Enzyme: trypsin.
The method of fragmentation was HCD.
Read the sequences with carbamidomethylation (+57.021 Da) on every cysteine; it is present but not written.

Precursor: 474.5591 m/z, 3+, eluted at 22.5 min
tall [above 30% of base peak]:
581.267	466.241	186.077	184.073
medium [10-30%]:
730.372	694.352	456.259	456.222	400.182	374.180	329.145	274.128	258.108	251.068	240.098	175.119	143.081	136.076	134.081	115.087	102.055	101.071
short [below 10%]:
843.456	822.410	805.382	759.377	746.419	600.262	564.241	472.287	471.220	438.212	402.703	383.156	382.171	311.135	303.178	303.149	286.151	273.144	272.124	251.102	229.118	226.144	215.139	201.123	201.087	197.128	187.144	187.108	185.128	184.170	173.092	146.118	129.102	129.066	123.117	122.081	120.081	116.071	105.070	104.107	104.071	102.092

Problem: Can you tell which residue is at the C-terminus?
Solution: R (arginine).

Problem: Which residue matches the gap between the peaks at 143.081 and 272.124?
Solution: The distance between the peaks is 129.043, which fits the residue mass of glutamate (E), 129.043.

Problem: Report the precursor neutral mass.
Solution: First m/z − 1.00728, then × 3: 1420.655 Da.

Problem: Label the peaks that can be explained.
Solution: immonium Q = 101.071 | immonium E = 102.055 | a2 = 115.087 | immonium Y = 136.076 | b2 = 143.081 | y1 = 175.119 | b3 = 272.124 | y2-NH3 = 286.151 | y2 = 303.178 | internal AEQ-H2O = 311.135 | internal AEQ = 329.145 | b4-H2O = 382.171 | b4-NH3 = 383.156 | b4 = 400.182 | y6-H2O++ = 402.703 | y3 = 466.241 | b5 = 471.220 | y4-NH3 = 564.241 | y4 = 581.267 | b6 = 600.262 | y5 = 694.352 | y6-NH3 = 805.382 | y6 = 822.410

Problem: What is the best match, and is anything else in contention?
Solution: AAEQAEQIDYQR, confident

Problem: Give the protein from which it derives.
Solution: Apolipoprotein B (APOB, A0A8V0XV56, Gallus gallus), residues 4150 to 4161.